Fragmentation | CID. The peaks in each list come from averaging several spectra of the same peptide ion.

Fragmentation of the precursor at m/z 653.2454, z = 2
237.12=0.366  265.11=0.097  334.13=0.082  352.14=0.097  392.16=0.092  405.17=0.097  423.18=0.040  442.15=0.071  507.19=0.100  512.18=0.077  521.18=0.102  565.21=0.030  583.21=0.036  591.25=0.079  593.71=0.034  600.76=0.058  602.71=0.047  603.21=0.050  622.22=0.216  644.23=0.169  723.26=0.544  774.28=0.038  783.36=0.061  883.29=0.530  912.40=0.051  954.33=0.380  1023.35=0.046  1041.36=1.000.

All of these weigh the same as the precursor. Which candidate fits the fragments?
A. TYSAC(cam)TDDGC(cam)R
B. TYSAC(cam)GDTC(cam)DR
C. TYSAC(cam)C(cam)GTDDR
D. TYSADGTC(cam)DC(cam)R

Choice A (TYSAC(cam)TDDGC(cam)R).

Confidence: 99%
Matched peaks: 237.12 is a2; 265.11 is b2; 334.13 is b3-18; 352.14 is b3; 392.16 is y3; 405.17 is b4-18; 423.18 is b4; 442.15 is y7(2+); 507.19 is y4; 512.18 is y9-18(2+); 521.18 is y9(2+); 565.21 is b5-18; 583.21 is b5; 593.71 is y10-18(2+); 602.71 is y10(2+); 603.21 is y10(2+)+i; 622.22 is y5; 644.23 is prec-18(2+); 723.26 is y6; 883.29 is y7; 954.33 is y8; 1023.35 is y9-18; 1041.36 is y9